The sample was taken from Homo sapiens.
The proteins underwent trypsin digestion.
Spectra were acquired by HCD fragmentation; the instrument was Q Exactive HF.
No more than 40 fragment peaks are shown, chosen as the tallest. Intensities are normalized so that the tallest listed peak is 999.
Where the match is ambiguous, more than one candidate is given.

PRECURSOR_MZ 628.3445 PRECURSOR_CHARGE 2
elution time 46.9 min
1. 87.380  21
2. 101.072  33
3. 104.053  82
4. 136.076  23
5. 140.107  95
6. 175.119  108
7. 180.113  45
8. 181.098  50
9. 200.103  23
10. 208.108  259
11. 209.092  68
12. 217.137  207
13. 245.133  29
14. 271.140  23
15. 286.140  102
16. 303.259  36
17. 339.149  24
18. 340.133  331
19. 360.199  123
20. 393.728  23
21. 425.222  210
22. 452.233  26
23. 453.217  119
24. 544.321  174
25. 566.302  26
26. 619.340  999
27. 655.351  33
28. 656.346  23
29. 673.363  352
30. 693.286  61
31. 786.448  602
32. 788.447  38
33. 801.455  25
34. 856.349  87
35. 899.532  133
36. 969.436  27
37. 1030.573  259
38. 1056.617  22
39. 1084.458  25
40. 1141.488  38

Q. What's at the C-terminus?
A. Arginine (R)

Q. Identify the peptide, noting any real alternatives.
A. QPMILEK[+56.0262]GQR (highly likely, 90%)

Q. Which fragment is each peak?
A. 101.07 (a1); 104.05 (immonium M); 175.12 (y1); 208.11 (b2-H2O); 209.09 (b2-NH3); 217.14 (MI-CO internal); 245.13 (MI internal); 339.15 (b3-H2O); 340.13 (b3-NH3); 360.20 (y3); 393.73 (y6++); 452.23 (b4-H2O); 453.22 (b4-NH3); 544.32 (y4); 566.30 (b5-NH3); 619.34 (precursor-H2O++); 655.35 (y5-H2O); 673.36 (y5); 786.45 (y6); 899.53 (y7); 1030.57 (y8)

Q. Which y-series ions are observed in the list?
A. y1, y3, y4, y5, y6, y7 and y8.

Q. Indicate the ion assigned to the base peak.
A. The identity of the m/z 619.340 peak is precursor-H2O++: the whole peptide after loss of water.

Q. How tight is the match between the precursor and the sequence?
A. The computed m/z is 628.3450; the error is therefore -0.8 ppm.

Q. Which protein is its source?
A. Elongation factor Tu, mitochondrial (TUFM, P49411), residues 415 to 424.